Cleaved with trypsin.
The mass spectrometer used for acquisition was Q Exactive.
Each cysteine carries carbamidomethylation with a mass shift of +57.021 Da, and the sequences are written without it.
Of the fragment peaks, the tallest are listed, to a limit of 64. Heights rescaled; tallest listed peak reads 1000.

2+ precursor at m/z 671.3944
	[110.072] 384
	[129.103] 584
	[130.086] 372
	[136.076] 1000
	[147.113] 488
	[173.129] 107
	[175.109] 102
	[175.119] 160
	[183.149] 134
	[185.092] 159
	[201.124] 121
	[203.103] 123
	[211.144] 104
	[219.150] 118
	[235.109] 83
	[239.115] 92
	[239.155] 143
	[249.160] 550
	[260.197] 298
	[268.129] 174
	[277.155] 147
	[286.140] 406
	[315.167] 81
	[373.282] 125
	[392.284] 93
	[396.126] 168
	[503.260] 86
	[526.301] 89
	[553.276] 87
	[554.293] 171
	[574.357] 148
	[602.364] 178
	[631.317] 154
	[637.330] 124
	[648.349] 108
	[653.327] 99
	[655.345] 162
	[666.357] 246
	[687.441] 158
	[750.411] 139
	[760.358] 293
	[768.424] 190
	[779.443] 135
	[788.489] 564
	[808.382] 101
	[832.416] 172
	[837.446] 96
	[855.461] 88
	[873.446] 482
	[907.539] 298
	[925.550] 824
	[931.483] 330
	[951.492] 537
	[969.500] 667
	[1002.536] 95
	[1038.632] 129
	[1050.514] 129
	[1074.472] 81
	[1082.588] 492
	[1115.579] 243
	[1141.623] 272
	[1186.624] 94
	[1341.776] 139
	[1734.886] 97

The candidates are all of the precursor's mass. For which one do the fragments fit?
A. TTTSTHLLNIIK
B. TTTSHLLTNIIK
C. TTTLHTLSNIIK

Answer: C
Match counts for b and y ions: 8 for A, 8 for B and 15 for C.

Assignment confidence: 99%
Identified fragments: 925.550 is y8, 969.500 is b9, 129.103 is y1-H2O, 788.489 is y7, 951.492 is b9-H2O, 1082.588 is b10, 147.113 is y1, 286.140 is b3-H2O, 110.072 is H immonium, 130.086 is y1-NH3, 907.539 is y8-H2O, 260.197 is y2, 768.424 is b7, 554.293 is b5, 655.345 is b6, 185.092 is b2-H2O, 687.441 is y6, 574.357 is y5, 750.411 is b7-H2O, 1341.776 is p, 1038.632 is y9, 373.282 is y3, 637.330 is b6-H2O, 203.103 is b2, 201.124 is LS internal, 173.129 is LS-CO internal, 175.109 is a2, 837.446 is b8-H2O, 239.115 is HT internal, 526.301 is a5, 855.461 is b8, 315.167 is LSN internal